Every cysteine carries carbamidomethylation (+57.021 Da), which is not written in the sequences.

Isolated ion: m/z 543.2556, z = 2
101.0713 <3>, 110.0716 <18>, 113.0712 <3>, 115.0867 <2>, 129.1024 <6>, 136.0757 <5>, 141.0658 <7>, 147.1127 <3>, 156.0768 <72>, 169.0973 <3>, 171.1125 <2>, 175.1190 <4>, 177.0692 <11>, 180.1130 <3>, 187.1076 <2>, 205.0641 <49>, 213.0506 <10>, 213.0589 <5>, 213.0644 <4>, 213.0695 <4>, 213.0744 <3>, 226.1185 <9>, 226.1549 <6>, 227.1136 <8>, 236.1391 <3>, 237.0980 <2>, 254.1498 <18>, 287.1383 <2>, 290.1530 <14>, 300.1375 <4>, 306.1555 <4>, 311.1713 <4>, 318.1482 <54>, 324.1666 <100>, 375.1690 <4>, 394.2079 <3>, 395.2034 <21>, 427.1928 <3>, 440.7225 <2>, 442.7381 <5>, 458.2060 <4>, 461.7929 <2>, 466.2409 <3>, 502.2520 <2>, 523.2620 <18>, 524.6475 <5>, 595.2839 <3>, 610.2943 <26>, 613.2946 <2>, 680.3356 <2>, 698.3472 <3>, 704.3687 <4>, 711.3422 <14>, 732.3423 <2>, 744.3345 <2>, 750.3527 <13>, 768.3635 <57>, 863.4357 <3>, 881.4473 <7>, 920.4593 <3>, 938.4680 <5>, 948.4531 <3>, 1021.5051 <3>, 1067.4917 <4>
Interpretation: M[Oxidation]GLGTSGAAPAH (0.99)
Share of listed intensity explained: 82%; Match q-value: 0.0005
Fragment ions:
101.0713 <3> "unassigned", 110.0716 <18> "Imm-H", 113.0712 <3> "unassigned", 115.0867 <2> "unassigned", 129.1024 <6> "unassigned", 136.0757 <5> "unassigned", 141.0658 <7> "b2-CH4SO", 147.1127 <3> "unassigned", 156.0768 <72> "y1", 169.0973 <3> "int. AP", 171.1125 <2> "int. GL", 175.1190 <4> "unassigned", 177.0692 <11> "a2", 180.1130 <3> "unassigned", 187.1076 <2> "unassigned", 205.0641 <49> "b2", 213.0506 <10> "unassigned", 213.0589 <5> "unassigned", 213.0644 <4> "unassigned", 213.0695 <4> "unassigned", 213.0744 <3> "unassigned", 226.1185 <9> "unassigned", 226.1549 <6> "unassigned", 227.1136 <8> "y2", 236.1391 <3> "unassigned", 237.0980 <2> "unassigned", 254.1498 <18> "b3-CH4SO", 287.1383 <2> "unassigned", 290.1530 <14> "a3", 300.1375 <4> "b3-H2O", 306.1555 <4> "y3-H2O", 311.1713 <4> "b4-CH4SO", 318.1482 <54> "b3", 324.1666 <100> "y3", 375.1690 <4> "b4", 394.2079 <3> "unassigned", 395.2034 <21> "y4", 427.1928 <3> "unassigned", 440.7225 <2> "unassigned", 442.7381 <5> "unassigned", 458.2060 <4> "b5-H2O", 461.7929 <2> "unassigned", 466.2409 <3> "y5", 502.2520 <2> "unassigned", 523.2620 <18> "y6", 524.6475 <5> "unassigned", 595.2839 <3> "unassigned", 610.2943 <26> "y7", 613.2946 <2> "unassigned", 680.3356 <2> "unassigned", 698.3472 <3> "b9-CH4SO", 704.3687 <4> "unassigned", 711.3422 <14> "y8", 732.3423 <2> "unassigned", 744.3345 <2> "b9-H2O", 750.3527 <13> "y9-H2O", 768.3635 <57> "y9", 863.4357 <3> "y10-H2O", 881.4473 <7> "y10", 920.4593 <3> "y11-H2O", 938.4680 <5> "y11", 948.4531 <3> "unassigned", 1021.5051 <3> "unassigned", 1067.4917 <4> "unassigned"

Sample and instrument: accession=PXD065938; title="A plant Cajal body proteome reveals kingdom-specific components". Sample organism: Nicotiana benthamiana. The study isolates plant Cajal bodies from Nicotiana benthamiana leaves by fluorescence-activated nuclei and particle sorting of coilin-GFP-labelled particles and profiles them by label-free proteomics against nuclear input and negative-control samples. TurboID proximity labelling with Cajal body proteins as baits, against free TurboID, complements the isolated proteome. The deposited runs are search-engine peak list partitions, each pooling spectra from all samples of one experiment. The sample: material: leaf; extract: streptavidin-enriched biotinylated proteins; treatment: biotin labelling; method: Q Exactive HF, top7; pooled peak list. Digestion was done with trypsin. Multiply charged fragments may be listed at their singly charged m/z, since the data were charge-deconvoluted.